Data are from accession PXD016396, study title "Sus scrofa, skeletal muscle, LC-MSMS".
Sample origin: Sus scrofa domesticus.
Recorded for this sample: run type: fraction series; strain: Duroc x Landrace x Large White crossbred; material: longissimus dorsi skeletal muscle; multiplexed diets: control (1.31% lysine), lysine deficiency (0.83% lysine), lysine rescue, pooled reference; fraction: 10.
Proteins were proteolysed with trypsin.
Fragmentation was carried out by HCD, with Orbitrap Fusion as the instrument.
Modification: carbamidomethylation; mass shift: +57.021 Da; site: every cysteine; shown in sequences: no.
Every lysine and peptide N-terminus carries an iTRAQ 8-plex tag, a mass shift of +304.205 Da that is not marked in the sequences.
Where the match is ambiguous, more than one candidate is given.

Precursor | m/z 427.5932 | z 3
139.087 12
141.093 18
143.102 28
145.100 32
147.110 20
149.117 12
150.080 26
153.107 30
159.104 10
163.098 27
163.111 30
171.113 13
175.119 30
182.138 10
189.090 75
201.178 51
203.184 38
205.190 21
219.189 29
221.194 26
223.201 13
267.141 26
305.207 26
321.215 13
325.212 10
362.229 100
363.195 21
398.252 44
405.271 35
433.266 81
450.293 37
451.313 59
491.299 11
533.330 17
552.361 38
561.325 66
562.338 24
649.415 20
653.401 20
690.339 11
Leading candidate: GAQAPTK (confident)
Molecular formula: C42[13C]14H97N15[15N]2O16; Monoisotopic mass: 1279.7710 Da; Mass error: -10.3 ppm; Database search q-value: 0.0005; Taxon: Sus scrofa
Labelled peaks: y1 451.313, y2 552.361, y3 649.415, y3++ 325.212, b1 362.229, b2 433.266, b3 561.325, a2 405.271, a3 533.330, whole tag 305.207